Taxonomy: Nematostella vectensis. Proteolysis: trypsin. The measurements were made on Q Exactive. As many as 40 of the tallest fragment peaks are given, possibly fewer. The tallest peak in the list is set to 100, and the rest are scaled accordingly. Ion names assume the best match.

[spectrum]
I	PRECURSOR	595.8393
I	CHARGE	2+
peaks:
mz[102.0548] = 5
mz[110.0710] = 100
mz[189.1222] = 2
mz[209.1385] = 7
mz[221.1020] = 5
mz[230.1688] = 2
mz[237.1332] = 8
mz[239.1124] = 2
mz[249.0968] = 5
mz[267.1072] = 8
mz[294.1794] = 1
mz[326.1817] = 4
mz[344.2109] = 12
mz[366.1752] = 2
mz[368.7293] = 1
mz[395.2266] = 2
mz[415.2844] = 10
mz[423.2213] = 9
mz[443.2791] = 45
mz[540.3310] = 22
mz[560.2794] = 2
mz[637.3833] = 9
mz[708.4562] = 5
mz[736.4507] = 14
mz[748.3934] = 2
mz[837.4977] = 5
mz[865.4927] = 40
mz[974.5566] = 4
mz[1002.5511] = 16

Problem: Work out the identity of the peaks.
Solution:
y2 +VA: 189.1222
y3 +H: 326.1817
y7: 748.3934
b1 +(+229.16)-N: 344.2109
b2 +V: 443.2791
b3 +P: 540.3310
b4 +P: 637.3833
b5 +V: 736.4507
b6 +E: 865.4927
b7 +H: 1002.5511
a2: 415.2844
a5: 708.4562
a6: 837.4977
a7: 974.5566
int HV-CO: 209.1385
int HV: 237.1332
int EH-CO: 239.1124
int EH-H2O: 249.0968
int EH: 267.1072
int VPP: 294.1794
int VEH: 366.1752
int PPVE: 423.2213
int PPVEH: 560.2794
imm(E): 102.0548
imm(H): 110.0710
tag ion: 230.1688

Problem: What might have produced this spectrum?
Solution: (+229.16)-NVPPVEHVA 0.99

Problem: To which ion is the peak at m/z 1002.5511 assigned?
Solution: m/z 1002.5511 is labelled b7, which refers to the first 7 residues (NVPPVEH), charge 1+.